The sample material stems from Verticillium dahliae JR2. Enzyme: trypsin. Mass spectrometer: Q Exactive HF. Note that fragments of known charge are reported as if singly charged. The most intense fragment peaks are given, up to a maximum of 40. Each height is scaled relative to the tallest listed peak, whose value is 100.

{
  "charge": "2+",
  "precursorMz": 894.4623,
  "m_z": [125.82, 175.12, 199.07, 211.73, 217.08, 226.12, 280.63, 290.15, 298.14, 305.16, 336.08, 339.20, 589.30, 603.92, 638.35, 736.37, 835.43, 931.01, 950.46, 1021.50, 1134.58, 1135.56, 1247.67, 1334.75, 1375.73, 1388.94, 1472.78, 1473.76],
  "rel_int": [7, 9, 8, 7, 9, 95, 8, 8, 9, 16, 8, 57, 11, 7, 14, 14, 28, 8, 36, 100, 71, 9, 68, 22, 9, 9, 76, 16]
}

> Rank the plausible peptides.
1. DTVPQLLADVFGIEDR (99%)

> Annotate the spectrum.
y9: 1021.50
int. PQ: 226.12
y13: 1472.78
y10: 1134.58
y11: 1247.67
int. PQL: 339.20
y8: 950.46
y7: 835.43
y6: 736.37
int. PQLLAD: 638.35
y5: 589.30
b3-H2O: 298.14
y12: 1375.73
b2: 217.08
y1: 175.12
y2: 290.15
b2-H2O: 199.07

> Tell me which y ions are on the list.
y1, y2, y5, y6, y7, y8, y9, y10, y11, y12 and y13.